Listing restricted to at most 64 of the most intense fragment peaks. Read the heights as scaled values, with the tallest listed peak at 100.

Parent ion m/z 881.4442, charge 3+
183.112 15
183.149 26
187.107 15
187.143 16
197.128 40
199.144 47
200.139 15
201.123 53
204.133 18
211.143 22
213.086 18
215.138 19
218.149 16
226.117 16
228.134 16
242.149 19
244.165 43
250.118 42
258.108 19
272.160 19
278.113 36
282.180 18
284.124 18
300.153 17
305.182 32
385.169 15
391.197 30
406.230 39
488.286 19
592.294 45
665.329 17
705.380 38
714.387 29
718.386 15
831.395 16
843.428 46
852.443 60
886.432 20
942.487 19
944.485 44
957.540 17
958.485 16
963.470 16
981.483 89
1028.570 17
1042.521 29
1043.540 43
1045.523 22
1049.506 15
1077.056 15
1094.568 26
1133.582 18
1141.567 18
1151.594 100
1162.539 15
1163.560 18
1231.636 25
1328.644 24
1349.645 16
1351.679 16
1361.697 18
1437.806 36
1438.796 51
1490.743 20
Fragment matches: 199.144 is b2 | 200.139 is y2-H2O | 201.123 is y2-NH3 | 218.149 is y2 | 300.153 is int(GIE) | 305.182 is y3 | 406.230 is y4 | 592.294 is y5 | 705.380 is y6 | 852.443 is y7 | 958.485 is b9 | 963.470 is y8-H2O | 981.483 is y8 | 1094.568 is y9 | 1133.582 is y10-H2O | 1151.594 is y10
Likeliest peptide: VVSTEQGKEFADSLGIEFLE(cam)TSAK
How sure: 40%
Also possible: another sequence or form - 60%
Measured neutral mass: 2641.311 Da

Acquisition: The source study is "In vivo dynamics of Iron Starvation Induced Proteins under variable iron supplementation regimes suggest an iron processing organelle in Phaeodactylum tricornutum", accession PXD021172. Material from Phaeodactylum tricornutum was analysed. Digest: trypsin. The measurements were made on Q Exactive Plus.